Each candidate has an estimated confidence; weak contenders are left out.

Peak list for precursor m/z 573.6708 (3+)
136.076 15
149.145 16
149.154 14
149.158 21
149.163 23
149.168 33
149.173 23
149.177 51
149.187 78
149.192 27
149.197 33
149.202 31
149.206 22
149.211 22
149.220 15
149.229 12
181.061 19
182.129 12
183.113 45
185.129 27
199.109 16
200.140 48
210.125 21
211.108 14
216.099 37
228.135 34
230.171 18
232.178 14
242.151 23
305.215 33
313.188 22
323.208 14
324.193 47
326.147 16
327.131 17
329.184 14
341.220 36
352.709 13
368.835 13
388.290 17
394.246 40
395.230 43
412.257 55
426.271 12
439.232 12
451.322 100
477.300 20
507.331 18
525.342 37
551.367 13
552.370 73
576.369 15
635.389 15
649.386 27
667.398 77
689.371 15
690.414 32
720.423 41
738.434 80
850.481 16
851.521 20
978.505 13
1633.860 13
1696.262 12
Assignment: QVLALQSQLADTK(tmtpro) 0.99
PTMs: a TMTpro tag on K13; Mass error: +0.4 ppm; Species: Mus musculus
Ions assigned:
185.129 internal-LA
200.140 a2
210.125 b2-H2O
211.108 b2-NH3
216.099 internal-QS
228.135 b2
242.151 internal-LQ
305.215 whole tag
313.188 internal-ALQ
323.208 b3-H2O
324.193 b3-NH3
329.184 internal-LQS
341.220 b3
394.246 b4-H2O
395.230 b4-NH3
412.257 b4
426.271 internal-LALQ
451.322 y1
507.331 b5-H2O
525.342 b5
552.370 y2
635.389 b6-H2O
649.386 y3-H2O
667.398 y3
720.423 y4-H2O
738.434 y4
850.481 b8-H2O
851.521 y5

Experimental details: Taxon: Mus musculus. Conditions of this sample: strain: Ts65Dn x B6C3F1 offspring; material: cerebral cortex synaptic fraction; extract: Triton-insoluble synaptic fraction. Peptides were generated by digestion with trypsin. Acquisition was done on Orbitrap Fusion.